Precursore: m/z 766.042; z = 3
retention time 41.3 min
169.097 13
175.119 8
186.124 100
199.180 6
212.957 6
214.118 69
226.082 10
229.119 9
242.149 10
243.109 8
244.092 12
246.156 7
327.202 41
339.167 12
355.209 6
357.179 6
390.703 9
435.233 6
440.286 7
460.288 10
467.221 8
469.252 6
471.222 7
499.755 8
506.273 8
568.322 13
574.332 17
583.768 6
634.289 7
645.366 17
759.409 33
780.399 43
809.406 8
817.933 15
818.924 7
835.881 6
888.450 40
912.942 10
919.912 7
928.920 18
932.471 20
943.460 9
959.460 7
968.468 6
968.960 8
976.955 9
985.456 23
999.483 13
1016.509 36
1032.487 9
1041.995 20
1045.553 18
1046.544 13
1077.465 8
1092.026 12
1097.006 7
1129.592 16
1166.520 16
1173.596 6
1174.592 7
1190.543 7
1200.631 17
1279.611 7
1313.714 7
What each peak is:
355.209,y3 +HAK
469.252,y4 +N
568.322,y5 +V
780.399,y7 +PD
390.703,y7++
943.460,y8 +Y
835.881,y15++
928.920,y16++ +W
985.456,y17++ +I
1041.995,y18++ +I
214.118,b2 +NV
327.202,b3 +I
440.286,b4 +I
919.912,y16-H2O++
976.955,y17-NH3++
932.471,b8-H2O
186.124,a2
634.289,int. PDVNHA
Top hit: NVIIWGNH(+15.99)SSTQYPDVNHAK
Probability: 0.25
Other possibilities: NVIIW(+15.99)GNHSSTQYPDVNHAK [0.10]
Precursor neutral mass: 2295.104 Da

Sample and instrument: Sample origin: Bos taurus. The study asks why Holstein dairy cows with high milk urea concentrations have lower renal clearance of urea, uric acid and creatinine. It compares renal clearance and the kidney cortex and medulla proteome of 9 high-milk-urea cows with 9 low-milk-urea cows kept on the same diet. The sample: strain: German Holstein; material: kidney cortex and medulla; medium: total mixed ration, 15% crude protein. Protease: trypsin. MS instrument: Q Exactive HF.